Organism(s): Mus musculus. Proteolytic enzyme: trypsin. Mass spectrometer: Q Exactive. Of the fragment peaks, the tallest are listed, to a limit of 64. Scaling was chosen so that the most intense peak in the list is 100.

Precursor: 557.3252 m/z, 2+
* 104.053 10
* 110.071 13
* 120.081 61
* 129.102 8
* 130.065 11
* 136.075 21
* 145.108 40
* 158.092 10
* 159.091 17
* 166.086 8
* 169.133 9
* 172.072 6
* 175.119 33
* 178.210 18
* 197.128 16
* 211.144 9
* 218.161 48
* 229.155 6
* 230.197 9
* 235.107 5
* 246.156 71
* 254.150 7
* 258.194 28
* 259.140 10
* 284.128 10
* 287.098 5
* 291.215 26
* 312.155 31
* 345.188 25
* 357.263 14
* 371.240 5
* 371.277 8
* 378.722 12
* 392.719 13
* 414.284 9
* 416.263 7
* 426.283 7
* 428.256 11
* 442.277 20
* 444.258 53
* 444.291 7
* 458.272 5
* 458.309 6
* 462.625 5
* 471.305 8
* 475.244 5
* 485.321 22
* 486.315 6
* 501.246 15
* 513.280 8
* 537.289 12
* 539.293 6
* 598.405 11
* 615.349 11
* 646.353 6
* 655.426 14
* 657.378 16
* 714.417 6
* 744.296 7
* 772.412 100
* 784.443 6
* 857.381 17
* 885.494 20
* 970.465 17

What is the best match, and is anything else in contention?
#1 (itraq4)-IVGGWDLLP [99%]

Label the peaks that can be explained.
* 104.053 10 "unknown"
* 110.071 13 "unknown"
* 120.081 61 "unknown"
* 129.102 8 "unknown"
* 130.065 11 "unknown"
* 136.075 21 "unknown"
* 145.108 40 "cleaved tag"
* 158.092 10 "unknown"
* 159.091 17 "immonium W"
* 166.086 8 "unknown"
* 169.133 9 "unknown"
* 172.072 6 "unknown"
* 175.119 33 "unknown"
* 178.210 18 "unknown"
* 197.128 16 "unknown"
* 211.144 9 "y(2)-H2O"
* 218.161 48 "unknown"
* 229.155 6 "y(2)"
* 230.197 9 "a(1)"
* 235.107 5 "unknown"
* 246.156 71 "unknown"
* 254.150 7 "unknown"
* 258.194 28 "b(1)"
* 259.140 10 "unknown"
* 284.128 10 "unknown"
* 287.098 5 "unknown"
* 291.215 26 "unknown"
* 312.155 31 "unknown"
* 345.188 25 "unknown"
* 357.263 14 "b(2)"
* 371.240 5 "unknown"
* 371.277 8 "unknown"
* 378.722 12 "unknown"
* 392.719 13 "unknown"
* 414.284 9 "b(3)"
* 416.263 7 "unknown"
* 426.283 7 "unknown"
* 428.256 11 "unknown"
* 442.277 20 "unknown"
* 444.258 53 "unknown"
* 444.291 7 "unknown"
* 458.272 5 "unknown"
* 458.309 6 "unknown"
* 462.625 5 "unknown"
* 471.305 8 "b(4)"
* 475.244 5 "unknown"
* 485.321 22 "unknown"
* 486.315 6 "unknown"
* 501.246 15 "unknown"
* 513.280 8 "unknown"
* 537.289 12 "unknown"
* 539.293 6 "unknown"
* 598.405 11 "unknown"
* 615.349 11 "unknown"
* 646.353 6 "unknown"
* 655.426 14 "unknown"
* 657.378 16 "unknown"
* 714.417 6 "unknown"
* 744.296 7 "unknown"
* 772.412 100 "b(6)"
* 784.443 6 "unknown"
* 857.381 17 "unknown"
* 885.494 20 "b(7)"
* 970.465 17 "unknown"

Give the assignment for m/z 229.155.
m/z 229.155 is labelled y(2), which refers to the last 2 residues (LP), charge 1+.

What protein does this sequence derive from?
L-amino-acid oxidase (Il4i1, O09046), residues 261 to 269.

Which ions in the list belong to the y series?
y2.

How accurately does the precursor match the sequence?
The error is +0.6 ppm relative to the theoretical m/z of 557.3249.